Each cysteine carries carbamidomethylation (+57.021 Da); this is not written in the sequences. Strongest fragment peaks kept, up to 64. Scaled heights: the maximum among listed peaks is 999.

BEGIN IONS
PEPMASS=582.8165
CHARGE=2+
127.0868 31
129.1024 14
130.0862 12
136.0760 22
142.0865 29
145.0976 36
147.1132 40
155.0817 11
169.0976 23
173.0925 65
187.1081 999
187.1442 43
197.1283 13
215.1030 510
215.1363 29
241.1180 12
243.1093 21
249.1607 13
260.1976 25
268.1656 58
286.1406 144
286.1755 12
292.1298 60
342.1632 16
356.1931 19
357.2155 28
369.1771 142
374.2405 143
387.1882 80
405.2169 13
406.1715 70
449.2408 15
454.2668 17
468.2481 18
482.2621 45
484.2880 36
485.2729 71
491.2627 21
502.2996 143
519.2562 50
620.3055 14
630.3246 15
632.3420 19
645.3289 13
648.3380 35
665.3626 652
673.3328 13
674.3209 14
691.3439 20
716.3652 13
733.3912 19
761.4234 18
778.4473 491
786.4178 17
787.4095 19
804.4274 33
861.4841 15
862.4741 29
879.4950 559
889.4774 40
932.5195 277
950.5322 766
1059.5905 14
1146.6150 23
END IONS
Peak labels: 147.1132: y1; 260.1976: y2; 374.2405: y3; 502.2996: y4; 665.3626: y5; 778.4473: y6; 879.4950: y7; 950.5322: y8; 215.1030: b2; 286.1406: b3; 387.1882: b4; 129.1024: y1-H2O; 130.0862: y1-NH3; 357.2155: y3-NH3; 484.2880: y4-H2O; 485.2729: y4-NH3; 648.3380: y5-NH3; 761.4234: y6-NH3; 861.4841: y7-H2O; 862.4741: y7-NH3; 932.5195: y8-H2O; 369.1771: b4-H2O; 482.2621: b5-H2O; 645.3289: b6-H2O; 187.1081: a2; 145.0976: int(AT-CO); 155.0817: int(AT-H2O); 173.0925: int(AT); 243.1093: int(QN); 268.1656: int(ATL-H2O); 286.1755: int(ATL); 292.1298: int(YQ); 356.1931: int(QNL); 405.2169: int(LYQ); 406.1715: int(YQN); 449.2408: int(ATLY); 519.2562: int(LYQN); 136.0760: imm(Y)
Plausible peptides:
#1 DVATLYQNLK (confident, 99%)
Modified residues: none
Mass error: -0.2 ppm
Matched intensity: 91%
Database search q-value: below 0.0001
Measured neutral mass: 1163.618 Da

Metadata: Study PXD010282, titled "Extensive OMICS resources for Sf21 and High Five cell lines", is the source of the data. Organisms in this study: Spodoptera frugiperda and Trichoplusia ni. Sample details: strain: High Five; material: cells; extract: tryptic peptides, high pH reversed-phase prefractionated; method: MaxQuant Andromeda peak list, HCD FTMS. Proteolysis was carried out with trypsin. Fragment m/z values are singly charged equivalents where a charge could be assigned, and as recorded otherwise.